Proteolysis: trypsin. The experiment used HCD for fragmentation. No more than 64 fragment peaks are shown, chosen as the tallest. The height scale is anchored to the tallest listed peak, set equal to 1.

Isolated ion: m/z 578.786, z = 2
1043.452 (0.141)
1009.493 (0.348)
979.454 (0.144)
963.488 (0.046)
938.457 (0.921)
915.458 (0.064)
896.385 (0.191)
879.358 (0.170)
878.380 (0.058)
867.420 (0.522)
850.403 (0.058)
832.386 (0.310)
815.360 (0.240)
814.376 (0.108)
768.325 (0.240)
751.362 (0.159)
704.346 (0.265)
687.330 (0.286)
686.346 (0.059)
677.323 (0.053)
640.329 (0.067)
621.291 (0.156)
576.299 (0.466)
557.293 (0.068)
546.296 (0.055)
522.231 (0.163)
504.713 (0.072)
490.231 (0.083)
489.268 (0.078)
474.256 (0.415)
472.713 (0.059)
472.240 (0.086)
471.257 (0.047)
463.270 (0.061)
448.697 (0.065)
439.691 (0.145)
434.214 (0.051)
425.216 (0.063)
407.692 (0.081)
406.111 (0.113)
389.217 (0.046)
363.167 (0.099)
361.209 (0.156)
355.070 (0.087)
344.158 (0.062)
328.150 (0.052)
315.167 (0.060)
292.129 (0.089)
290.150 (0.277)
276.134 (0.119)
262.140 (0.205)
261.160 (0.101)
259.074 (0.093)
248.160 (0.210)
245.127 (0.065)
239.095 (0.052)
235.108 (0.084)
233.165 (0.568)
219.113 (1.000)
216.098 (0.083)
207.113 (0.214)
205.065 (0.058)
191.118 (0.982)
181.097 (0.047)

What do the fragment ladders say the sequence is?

The precursor appears at m/z 578.786 with charge 2+; its neutral mass is 1155.557 Da.

From a start of water plus a proton (19.018), the y ions read from the C-terminal end:
y2 262.140: +243.122 = tentatively D + K, or R + S, order unknown
y3 361.209: +99.069 = V
y4 489.268: +128.059 = Q
y5 576.299: +87.031 = S
y7 867.420: +291.121 = tentatively Q + Y, order unknown
y8 938.457: +71.037 = A
y9 1009.493: +71.036 = A
From the last y ion to the whole peptide (MH+): 147.07 = F

With a proton (1.007) as the starting point, the b ladder from the N-terminus reads:
b2 219.113: +218.106 = tentatively A + F, order unknown
b3 290.150: +71.037 = A

Putting the steps together: FAA{291.121}SQV{243.122}. This is not a full sequence.

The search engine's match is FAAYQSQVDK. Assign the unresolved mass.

Gap 291.121 -> YQ (291.122)
Gap 243.122 -> DK (243.122)
The peptide's calculated mass is 1155.556 Da.

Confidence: very high
Fragment matches: y2+ at 262.140; y3+ at 361.209; y4+ at 489.268; y5+ at 576.299; y7+ at 867.420; y7++ at 434.214; y8+ at 938.457; y9+ at 1009.493; b2+ at 219.113; b3+ at 290.150; y4-H2O+ at 471.257; y4-NH3+ at 472.240; y6-H2O+ at 686.346; y6-NH3+ at 687.330; a2+ at 191.118; int(AY-CO) at 207.113; int(QS) at 216.098; int(AY) at 235.108; int(YQ) at 292.129; int(SQV) at 315.167; int(QSQ) at 344.158; int(AYQ) at 363.167
Probably mixed in: IFQM[Oxidation]M[Oxidation]PETK (2+, m/z 578.77): y2+ at 248.160; b2+ at 261.160; b3+ at 389.217; y4+ at 474.256; y5+ at 621.291; y6+ at 768.325; y7+ at 896.385; y8+ at 1043.452